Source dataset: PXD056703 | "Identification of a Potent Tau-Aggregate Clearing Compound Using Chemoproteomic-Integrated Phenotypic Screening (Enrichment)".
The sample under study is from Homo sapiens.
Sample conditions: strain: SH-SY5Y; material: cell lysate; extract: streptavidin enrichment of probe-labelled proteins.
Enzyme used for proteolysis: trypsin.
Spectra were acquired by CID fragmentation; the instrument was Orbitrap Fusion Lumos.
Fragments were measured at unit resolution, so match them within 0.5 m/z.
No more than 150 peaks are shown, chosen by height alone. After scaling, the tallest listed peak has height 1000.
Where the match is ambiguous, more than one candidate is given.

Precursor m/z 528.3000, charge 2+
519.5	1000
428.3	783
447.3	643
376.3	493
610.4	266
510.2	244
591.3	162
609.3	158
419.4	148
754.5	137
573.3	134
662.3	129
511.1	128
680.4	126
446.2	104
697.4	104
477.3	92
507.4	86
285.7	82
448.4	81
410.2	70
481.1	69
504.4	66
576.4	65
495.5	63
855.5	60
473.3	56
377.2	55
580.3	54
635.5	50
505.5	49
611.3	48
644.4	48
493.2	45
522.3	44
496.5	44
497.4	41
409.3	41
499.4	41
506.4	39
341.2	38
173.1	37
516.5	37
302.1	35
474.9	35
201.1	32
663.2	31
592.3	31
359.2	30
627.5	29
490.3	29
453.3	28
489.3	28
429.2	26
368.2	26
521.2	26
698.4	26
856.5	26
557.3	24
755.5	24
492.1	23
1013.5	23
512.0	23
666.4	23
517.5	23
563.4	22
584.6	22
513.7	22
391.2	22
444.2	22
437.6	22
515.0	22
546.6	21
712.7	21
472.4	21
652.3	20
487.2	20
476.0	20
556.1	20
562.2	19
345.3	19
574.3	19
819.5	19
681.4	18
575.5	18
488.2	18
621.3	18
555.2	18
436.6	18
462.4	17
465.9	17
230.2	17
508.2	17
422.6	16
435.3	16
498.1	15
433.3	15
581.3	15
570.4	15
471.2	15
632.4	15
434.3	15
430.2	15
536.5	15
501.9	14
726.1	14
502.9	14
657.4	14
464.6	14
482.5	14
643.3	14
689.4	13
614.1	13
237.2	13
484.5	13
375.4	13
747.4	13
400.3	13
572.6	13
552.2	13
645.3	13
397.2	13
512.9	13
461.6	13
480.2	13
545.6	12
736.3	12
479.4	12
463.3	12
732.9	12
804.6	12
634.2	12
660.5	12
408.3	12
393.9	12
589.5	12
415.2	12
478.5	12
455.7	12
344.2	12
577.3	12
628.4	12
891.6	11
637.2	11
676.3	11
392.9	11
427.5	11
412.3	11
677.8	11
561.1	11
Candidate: SLTGSYAK[+229.1629] [confident]
Modified residues: a TMT 6/10/11-plex tag on K8; Explained intensity: 59%; Cleavages seen: 6 of 7; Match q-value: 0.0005; Protein's organism: Homo sapiens; Measured neutral mass: 1054.585 Da; Residues the ladder does not order: S1-L2
Fragment ions: 376.3 is y1, 447.3 is y2, 610.4 is y3, 697.4 is y4, 754.5 is y5, 855.5 is y6, 428.3 is y6^2, 201.1 is b2, 302.1 is b3, 446.2 is b5, 609.3 is b6, 680.4 is b7, 419.4 is y6-H2O^2, 341.2 is b4-H2O, 591.3 is b6-H2O, 662.3 is b7-H2O, 173.1 is a2, 519.5 is parent-H2O^2, 377.2 is y1 M+1, 448.4 is y2 M+1, 592.3 is b6-H2O M+1, 611.3 is y3 M+1, 663.2 is b7-H2O M+1, 681.4 is b7 M+1, 698.4 is y4 M+1, 755.5 is y5 M+1, 856.5 is y6 M+1